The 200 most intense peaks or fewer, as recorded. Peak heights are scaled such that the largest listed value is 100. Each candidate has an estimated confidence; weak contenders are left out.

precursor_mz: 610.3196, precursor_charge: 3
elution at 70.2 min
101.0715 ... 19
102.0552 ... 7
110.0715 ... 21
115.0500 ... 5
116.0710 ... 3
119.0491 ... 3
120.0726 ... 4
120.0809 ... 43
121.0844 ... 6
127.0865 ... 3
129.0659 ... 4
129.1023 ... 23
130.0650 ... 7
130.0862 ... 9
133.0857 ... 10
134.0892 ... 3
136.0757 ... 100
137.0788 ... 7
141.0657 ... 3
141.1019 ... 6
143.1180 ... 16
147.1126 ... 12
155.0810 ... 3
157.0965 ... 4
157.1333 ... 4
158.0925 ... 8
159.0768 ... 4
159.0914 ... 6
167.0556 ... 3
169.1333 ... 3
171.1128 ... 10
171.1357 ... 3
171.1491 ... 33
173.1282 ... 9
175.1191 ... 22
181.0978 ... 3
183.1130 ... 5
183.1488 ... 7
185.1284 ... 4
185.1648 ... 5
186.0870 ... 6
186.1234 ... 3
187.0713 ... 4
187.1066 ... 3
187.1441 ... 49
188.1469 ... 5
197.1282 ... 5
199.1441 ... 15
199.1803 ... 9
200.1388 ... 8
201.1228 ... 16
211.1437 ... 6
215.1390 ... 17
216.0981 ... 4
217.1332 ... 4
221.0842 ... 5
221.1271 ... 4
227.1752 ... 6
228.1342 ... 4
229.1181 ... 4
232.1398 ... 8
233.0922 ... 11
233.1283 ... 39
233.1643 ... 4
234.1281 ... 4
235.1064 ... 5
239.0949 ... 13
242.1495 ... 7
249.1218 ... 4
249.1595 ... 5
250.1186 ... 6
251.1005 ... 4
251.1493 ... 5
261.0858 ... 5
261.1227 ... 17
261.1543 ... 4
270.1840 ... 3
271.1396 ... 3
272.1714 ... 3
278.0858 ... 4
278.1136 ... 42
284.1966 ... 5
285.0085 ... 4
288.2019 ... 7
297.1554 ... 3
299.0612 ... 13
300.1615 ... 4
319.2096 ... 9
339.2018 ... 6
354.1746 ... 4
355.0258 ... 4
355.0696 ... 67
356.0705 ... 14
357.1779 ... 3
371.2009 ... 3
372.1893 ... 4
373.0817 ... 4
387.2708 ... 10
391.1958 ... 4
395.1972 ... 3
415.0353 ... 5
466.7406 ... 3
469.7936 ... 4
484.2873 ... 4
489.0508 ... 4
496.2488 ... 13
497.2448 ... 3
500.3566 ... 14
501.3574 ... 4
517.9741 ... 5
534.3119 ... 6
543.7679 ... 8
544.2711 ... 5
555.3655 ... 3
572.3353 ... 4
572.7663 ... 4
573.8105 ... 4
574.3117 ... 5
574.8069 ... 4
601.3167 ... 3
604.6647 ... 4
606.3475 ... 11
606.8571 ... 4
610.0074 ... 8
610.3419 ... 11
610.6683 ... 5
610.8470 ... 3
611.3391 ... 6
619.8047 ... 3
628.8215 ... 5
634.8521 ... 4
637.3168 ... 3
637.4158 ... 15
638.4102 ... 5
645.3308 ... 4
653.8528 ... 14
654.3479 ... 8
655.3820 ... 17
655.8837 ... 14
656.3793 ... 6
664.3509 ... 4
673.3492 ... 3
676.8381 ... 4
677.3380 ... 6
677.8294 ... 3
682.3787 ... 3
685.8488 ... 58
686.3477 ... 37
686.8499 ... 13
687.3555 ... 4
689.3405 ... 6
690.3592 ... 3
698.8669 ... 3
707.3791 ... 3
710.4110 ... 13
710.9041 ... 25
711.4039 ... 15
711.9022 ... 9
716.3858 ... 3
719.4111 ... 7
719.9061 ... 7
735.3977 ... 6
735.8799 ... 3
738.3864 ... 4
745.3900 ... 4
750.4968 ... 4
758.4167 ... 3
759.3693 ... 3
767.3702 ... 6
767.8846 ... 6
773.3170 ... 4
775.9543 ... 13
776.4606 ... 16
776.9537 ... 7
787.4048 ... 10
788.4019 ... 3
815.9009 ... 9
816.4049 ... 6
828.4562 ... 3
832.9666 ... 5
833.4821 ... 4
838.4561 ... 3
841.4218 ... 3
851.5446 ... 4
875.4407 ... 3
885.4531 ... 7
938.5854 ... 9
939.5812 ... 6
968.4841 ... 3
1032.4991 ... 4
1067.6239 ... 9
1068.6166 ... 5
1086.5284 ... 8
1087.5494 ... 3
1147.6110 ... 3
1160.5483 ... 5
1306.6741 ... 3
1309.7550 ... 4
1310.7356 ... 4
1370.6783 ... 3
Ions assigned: 175.1191 = y1, 232.1398 = y2, 395.1972 = y3, 496.2488 = y4, 738.3864 = y5, 885.4531 = y6, 1032.4991 = y7, 1160.5483 = y8, 637.3168 = y9^2, 1370.6783 = y10, 685.8488 = y10^2, 767.3702 = y11^2, 815.9009 = y12^2, 544.2711 = y12^3, 199.1441 = b2, 158.0925 = y1-17, 676.8381 = y10-18^2, 677.3380 = y10-17^2, 171.1491 = a2, 339.2018 = int PLQ, 875.4407 = int PLQM(ox)FK(gg), 101.0715 = Imm-Q, 120.0809 = Imm-F, 136.0757 = Imm-Y, 121.0844 = Imm-F isotope, 137.0788 = Imm-Y isotope, 686.3477 = y10^2 isotope, 686.8499 = y10^2 2nd isotope, 687.3555 = y10^2 3rd isotope, 816.4049 = y12^2 isotope
Peptide call: VVPYPLQM(ox)FK(gg)TYGR (99%)
Modifications: oxidation on M8 and a diglycine remnant of ubiquitin on K10
Elemental formula: C85H129N21O22S
Monoisotopic mass: 1827.9342 Da
Explained intensity: 27%
Bond coverage: 12 of 13
Precursor neutral mass: 1827.937 Da
Order not fixed by the main ion series: none

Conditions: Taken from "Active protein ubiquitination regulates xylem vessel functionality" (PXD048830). In terms of species, the sample is from Arabidopsis thaliana. Sample details: material: seedling; treatment: dexamethasone (DEX); dose: 10 uM; time: 6 h; medium: Murashige and Skoog medium; extract: ubiquitin remnant (K-ε-GG) peptide immunoprecipitation. Digestion: trypsin. Which instrument and fragmentation? Q Exactive Plus and HCD.